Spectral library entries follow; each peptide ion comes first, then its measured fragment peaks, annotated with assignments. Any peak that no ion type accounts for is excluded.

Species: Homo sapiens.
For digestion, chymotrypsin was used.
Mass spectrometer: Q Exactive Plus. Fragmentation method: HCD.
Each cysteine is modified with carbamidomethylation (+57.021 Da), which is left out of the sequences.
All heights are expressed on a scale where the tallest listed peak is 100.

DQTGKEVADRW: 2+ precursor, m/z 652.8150
BEGIN PEAKS
186.12 (20) internal-GK
216.10 (6) a2
226.08 (11) b2-H2O
227.07 (24) b2-NH3
230.11 (8) internal-QT
244.09 (100) b2
287.17 (15) internal-TGK
327.13 (8) b3-H2O
345.14 (20) b3
361.20 (47) y2
384.15 (13) b4-H2O
414.23 (7) internal-GKEV
452.24 (8) y7++
476.23 (13) y3
480.75 (15) y8++
522.27 (11) y9-H2O++
531.27 (56) y9++
547.26 (50) y4
550.77 (17) b10++
586.30 (30) y10-H2O++
586.79 (49) y10-NH3++
595.30 (22) y10++
643.81 (37) precursor-H2O++
646.33 (51) y5
659.30 (13) b6
757.37 (8) y6-H2O
758.37 (9) b7
775.37 (88) y6
903.47 (30) y7
944.43 (10) b9
960.49 (77) y8
1061.54 (73) y9
END PEAKS
Reliability: 0.99

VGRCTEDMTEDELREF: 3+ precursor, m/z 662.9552
BEGIN PEAKS
104.05 (29) M immonium
120.08 (21) F immonium
129.10 (23) a2
166.09 (21) y1
203.10 (14) internal-TE-CO
213.09 (6) internal-TE-H2O
231.10 (14) internal-TE
245.08 (10) internal-ED
277.12 (11) y2-H2O
346.12 (6) internal-TED
409.68 (42) b7++
451.23 (29) y3
475.20 (8) b8++
516.71 (13) b9-H2O++
525.72 (13) b9++
564.31 (50) y4
574.28 (6) b5
656.95 (9) precursor-H2O+++
675.34 (11) y5-H2O
693.36 (39) y5
703.32 (22) b6
790.37 (6) y6-H2O
800.33 (6) b7-H2O
808.38 (100) y6
818.34 (97) b7
846.87 (7) b14++
919.41 (19) y7-H2O
921.40 (6) a8
937.42 (76) y7
949.38 (39) b8
1020.46 (6) y8-H2O
1032.42 (9) b9-H2O
1038.47 (49) y8
1050.43 (11) b9
1169.51 (6) y9
END PEAKS
Reliability: 0.99